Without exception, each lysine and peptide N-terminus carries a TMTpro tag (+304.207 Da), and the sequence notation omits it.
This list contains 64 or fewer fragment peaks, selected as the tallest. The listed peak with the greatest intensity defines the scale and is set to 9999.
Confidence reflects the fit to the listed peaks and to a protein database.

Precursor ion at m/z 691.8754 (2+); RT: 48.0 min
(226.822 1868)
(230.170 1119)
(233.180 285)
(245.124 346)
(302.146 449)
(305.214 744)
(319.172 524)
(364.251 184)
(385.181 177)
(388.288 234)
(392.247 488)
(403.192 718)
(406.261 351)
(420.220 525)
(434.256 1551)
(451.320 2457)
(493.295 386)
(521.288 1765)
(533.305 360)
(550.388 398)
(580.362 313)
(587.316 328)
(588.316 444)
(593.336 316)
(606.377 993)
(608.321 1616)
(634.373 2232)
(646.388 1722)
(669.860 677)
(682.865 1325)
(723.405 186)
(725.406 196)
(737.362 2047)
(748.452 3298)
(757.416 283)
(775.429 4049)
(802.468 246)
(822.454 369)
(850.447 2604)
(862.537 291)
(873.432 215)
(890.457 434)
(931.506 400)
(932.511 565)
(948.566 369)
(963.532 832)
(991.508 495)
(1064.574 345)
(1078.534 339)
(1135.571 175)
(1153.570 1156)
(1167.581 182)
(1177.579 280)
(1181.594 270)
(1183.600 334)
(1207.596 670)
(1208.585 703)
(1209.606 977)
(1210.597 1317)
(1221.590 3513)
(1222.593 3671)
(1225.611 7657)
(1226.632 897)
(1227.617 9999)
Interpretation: STDELITGSR - high, 99%
Mods: only the fixed ones
Chemical formula: C51[13C]7H100N14[15N]2O22
Precursor mass error: -0.8 ppm
Backbone bonds with an ion: 7 of 9
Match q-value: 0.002
Measured neutral mass: 1381.736 Da
Cleavage: one end was not made by the enzyme
Residues whose order the peaks leave open: G8-R10
Assignments: 319.172 y3, 420.220 y4, 533.305 y5, 646.388 y6, 775.429 y7, 890.457 y8, 991.508 y9, 392.247 b1, 493.295 b2, 608.321 b3, 737.362 b4, 850.447 b5, 963.532 b6, 1064.574 b7, 245.124 y2-NH3, 302.146 y3-NH3, 403.192 y4-NH3, 757.416 y7-H2O, 873.432 y8-NH3, 364.251 a1, 822.454 a5, 682.865 precursor-H2O++, 305.214 whole tag

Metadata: The peptides result from digestion with trypsin. The mass spectrometer was Orbitrap Fusion Lumos.